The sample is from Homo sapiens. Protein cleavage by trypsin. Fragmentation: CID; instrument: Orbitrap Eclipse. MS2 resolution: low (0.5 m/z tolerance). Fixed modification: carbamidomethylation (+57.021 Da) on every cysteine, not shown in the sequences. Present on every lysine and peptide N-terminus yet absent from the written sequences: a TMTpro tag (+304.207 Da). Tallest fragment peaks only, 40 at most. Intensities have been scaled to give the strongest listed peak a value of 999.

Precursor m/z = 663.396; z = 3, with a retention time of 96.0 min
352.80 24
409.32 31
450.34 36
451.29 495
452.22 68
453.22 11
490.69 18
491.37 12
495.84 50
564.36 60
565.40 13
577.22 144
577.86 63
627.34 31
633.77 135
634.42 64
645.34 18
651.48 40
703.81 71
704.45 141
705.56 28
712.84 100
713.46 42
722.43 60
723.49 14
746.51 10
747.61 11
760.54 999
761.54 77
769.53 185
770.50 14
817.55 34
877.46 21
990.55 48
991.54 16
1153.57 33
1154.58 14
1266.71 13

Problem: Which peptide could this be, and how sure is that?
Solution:
1) WTDGLLYLGTIK, 99%

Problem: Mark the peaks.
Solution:
- y1, 451.29
- y1 iso1, 452.22
- b6^2, 495.84
- b7^2, 577.22
- b8^2, 633.77
- b10-18^2, 703.81
- y4-18, 704.45
- y4-18 iso1, 705.56
- b10^2, 712.84
- y4, 722.43
- y4 iso1, 723.49
- b11-18^2, 760.54
- b11^2, 769.53
- y5-18, 817.55
- b5, 877.46
- b6, 990.55
- b6 iso1, 991.54
- b7, 1153.57
- b7 iso1, 1154.58
- b8, 1266.71

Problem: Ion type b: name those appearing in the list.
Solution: b5, b6, b7, b8, b10 and b11.

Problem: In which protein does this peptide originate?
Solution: PHD finger protein 1 (PHF1, O43189), residues 41 to 52.